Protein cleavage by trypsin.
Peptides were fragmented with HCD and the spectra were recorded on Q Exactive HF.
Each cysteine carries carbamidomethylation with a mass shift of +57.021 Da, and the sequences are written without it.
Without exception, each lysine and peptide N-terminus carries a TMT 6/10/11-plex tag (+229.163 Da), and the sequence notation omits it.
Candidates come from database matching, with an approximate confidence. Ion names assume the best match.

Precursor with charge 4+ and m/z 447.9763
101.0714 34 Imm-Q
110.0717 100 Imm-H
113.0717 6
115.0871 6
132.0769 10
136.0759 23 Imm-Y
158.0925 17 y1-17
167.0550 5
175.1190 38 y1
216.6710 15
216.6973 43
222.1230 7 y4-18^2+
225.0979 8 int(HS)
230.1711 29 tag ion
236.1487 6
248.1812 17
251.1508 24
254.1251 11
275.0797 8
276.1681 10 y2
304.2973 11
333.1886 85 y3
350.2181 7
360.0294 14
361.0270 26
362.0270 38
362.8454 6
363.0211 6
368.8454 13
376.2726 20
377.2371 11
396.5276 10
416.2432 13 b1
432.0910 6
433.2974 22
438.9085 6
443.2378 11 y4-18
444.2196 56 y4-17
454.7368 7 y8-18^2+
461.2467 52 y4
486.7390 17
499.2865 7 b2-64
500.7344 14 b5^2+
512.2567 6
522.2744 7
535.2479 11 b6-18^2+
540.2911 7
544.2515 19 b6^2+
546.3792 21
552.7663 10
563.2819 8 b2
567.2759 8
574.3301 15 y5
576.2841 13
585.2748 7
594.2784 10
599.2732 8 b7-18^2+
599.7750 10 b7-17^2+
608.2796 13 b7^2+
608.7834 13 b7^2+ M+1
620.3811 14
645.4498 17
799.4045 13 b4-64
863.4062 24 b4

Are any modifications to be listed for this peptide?
Yes - oxidation on M2.

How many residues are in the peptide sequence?
Peptide length = 12 residues.

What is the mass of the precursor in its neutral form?
Applying (m/z − 1.00728) × 4 yields 1787.876 Da.

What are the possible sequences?
WM[+15.9949]YHHSQLQGTR
Conf.: 99%

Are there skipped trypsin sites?
No site was missed.

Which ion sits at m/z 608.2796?
The signal at m/z 608.2796 corresponds to b7^2+, namely the first 7 residues (WMYHHSQ), charge 2+.

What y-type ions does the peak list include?
y1, y2, y3, y4 and y5.